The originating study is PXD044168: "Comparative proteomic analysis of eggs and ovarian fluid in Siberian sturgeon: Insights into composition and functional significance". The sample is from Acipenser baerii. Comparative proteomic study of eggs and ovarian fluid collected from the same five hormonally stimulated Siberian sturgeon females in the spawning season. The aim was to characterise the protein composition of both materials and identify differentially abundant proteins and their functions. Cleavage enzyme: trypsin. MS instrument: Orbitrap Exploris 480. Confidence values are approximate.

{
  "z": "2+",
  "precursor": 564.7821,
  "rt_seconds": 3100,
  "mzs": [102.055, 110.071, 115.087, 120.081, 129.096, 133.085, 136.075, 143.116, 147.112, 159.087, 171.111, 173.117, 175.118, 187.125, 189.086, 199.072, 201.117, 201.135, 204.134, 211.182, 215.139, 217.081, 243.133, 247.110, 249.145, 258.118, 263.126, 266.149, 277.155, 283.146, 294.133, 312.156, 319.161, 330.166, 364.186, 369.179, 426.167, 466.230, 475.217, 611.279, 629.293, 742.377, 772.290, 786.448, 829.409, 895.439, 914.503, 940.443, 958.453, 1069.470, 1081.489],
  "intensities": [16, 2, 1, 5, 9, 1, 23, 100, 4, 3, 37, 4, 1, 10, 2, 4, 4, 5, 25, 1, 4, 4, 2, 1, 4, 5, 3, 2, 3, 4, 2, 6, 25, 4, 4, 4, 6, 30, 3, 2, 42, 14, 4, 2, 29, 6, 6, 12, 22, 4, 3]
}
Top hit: GLESLYFDGK
Probability: 99%
Calculated mass: 1127.5499 Da | Precursor mass error: -0.2 ppm | Bonds covered: 8 of 9 | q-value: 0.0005 | Precursor neutral mass: 1127.550 Da | Peptide ends: one end was not made by the enzyme | Residues the ladder does not order: G1-L2
Interpreted peaks:
147.11,y(1)
204.13,y(2)
319.16,y(3)
466.23,y(4)
629.29,y(5)
742.38,y(6)
829.41,y(7)
958.45,y(8)
171.11,b(2)
611.28,y(5)-H2O
940.44,y(8)-H2O
369.18,b(4)-H2O
143.12,a(2)
189.09,int ES-CO
199.07,int ES-H2O
215.14,int LE-CO
217.08,int ES
243.13,int LE
277.16,int LY
312.16,int LES-H2O
330.17,int LES
364.19,int SLY
426.17,int YFD
102.06,imm. E
120.08,imm. F
136.08,imm. Y